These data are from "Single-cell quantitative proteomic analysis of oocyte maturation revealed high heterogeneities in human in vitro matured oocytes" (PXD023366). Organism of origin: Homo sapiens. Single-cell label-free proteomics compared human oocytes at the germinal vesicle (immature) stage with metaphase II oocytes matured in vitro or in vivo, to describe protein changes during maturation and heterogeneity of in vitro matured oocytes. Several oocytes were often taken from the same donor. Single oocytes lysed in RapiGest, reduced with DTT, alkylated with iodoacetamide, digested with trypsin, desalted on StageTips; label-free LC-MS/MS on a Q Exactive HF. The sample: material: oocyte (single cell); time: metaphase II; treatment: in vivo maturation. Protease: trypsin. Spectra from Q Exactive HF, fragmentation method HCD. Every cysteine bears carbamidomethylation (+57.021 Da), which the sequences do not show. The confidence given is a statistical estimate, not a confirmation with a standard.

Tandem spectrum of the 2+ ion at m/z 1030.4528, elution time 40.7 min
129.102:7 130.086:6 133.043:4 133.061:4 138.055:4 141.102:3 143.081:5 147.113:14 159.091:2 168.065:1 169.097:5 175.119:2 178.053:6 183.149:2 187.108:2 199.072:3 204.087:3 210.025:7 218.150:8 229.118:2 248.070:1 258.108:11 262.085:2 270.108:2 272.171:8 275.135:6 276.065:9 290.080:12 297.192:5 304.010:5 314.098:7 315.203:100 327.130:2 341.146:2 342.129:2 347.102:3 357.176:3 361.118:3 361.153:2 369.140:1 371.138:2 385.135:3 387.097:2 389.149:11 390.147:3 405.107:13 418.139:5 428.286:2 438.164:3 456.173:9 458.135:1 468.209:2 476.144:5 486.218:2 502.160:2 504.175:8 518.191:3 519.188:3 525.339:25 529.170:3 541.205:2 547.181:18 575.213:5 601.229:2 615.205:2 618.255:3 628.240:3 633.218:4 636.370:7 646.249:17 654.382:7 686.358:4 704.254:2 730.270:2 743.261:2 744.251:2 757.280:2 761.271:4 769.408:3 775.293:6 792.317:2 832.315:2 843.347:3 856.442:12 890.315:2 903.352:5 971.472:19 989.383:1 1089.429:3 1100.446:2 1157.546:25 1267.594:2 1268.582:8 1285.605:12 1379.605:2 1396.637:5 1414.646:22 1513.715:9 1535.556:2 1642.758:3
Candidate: AADCEVEQWDSDEPIPAK (confidence 0.99)
PTMs: only the fixed ones
Elemental formula: C87H130N22O34S
Theoretical neutral mass: 2058.8841 Da
Cleavages seen: 16 of 17
From protein: Glyoxylate reductase/hydroxypyruvate reductase (GRHPR, Q9UBQ7)
Neutral mass: 2058.891 Da
Order not shown by the fragments: none
Identified fragments: 315.203 [y3+]; 1157.546 [y10+]; 525.339 [y5+]; 1414.646 [y12+]; 971.472 [y9+]; 547.181 [b5+]; 646.249 [b6+]; 147.113 [y1+]; 405.107 [DCE internal]; 856.442 [y8+]; 1285.605 [y11+]; 290.080 [CE internal]; 258.108 [b3+]; 389.149 [CEV internal]; 1513.715 [y13+]; 276.065 [DC internal]; 1268.582 [y11-NH3+]; 218.150 [y2+]; 504.175 [DCEV internal]; 636.370 [y6-H2O+]; 654.382 [y6+]; 129.102 [y1-H2O+]; 130.086 [y1-NH3+]; 775.293 [b7+]; 143.081 [b2+]; 903.352 [b8+]; 297.192 [y3-H2O+]; 169.097 [PA internal]; 1396.637 [y12-H2O+]; 418.139 [b4+]; 476.144 [ADCE internal]; 133.043 [Imm-C(cam)]; 618.255 [a6+]; 628.240 [b6-H2O+]; 1089.429 [b9+]; 529.170 [b5-H2O+]; 519.188 [a5+]; 390.147 [a4+]; 1642.758 [y14+]; 347.102 [ADC internal]; 769.408 [y7+]; 518.191 [CEVE internal]; 141.102 [PA-CO internal]; 357.176 [VEQ internal]; 342.129 [DEP internal]; 757.280 [b7-H2O+]; 428.286 [y4+]; 229.118 [EV internal]; 1267.594 [y11-H2O+]; 387.097 [DCE-H2O internal]; 486.218 [EVEQ internal]; 262.085 [CE-CO internal]; 371.138 [CEV-H2O internal]; 159.091 [Imm-W]; 1535.556 [b13+]; 248.070 [DC-CO internal]